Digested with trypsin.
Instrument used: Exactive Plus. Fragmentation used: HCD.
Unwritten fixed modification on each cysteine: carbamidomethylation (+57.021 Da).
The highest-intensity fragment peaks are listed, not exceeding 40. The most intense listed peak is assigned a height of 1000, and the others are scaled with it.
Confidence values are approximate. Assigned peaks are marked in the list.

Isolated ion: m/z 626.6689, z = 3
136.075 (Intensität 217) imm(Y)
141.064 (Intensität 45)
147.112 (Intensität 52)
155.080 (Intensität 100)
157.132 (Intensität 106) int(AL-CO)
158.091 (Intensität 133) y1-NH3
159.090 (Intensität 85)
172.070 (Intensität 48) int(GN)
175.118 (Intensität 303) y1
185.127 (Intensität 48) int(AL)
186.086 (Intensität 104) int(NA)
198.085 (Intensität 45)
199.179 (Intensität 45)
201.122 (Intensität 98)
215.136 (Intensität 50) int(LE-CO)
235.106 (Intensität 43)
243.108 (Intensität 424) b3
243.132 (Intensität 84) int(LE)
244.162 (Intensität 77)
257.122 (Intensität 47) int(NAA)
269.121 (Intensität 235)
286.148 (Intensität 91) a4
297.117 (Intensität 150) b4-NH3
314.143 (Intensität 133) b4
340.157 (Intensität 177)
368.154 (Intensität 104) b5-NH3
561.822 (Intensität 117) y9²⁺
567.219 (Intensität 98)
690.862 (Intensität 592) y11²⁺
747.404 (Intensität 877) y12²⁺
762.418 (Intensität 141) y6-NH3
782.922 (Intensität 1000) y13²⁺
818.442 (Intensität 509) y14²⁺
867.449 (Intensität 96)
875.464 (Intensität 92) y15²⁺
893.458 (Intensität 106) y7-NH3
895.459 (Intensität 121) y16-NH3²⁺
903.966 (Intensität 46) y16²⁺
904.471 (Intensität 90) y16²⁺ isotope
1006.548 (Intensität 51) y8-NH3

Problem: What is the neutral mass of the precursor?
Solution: From (m/z − 1.00728) × 3 we get 1876.985 Da.

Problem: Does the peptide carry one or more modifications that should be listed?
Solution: No, none to report.

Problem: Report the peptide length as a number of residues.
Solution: Number of residues: 17.

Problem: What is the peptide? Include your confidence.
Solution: AGNAALEEVIMALYTRR (prob. 99%)

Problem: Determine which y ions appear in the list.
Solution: y1, y9, y11, y12, y13, y14, y15 and y16.

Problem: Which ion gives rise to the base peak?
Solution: The peak at m/z 782.922 comes from y13²⁺, that is, the last 13 residues (ALEEVIMALYTRR), charge 2+.

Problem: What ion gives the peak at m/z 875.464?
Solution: m/z 875.464 is y15²⁺: the last 15 residues (NAALEEVIMALYTRR), charge 2+.

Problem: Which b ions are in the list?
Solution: b3 and b4.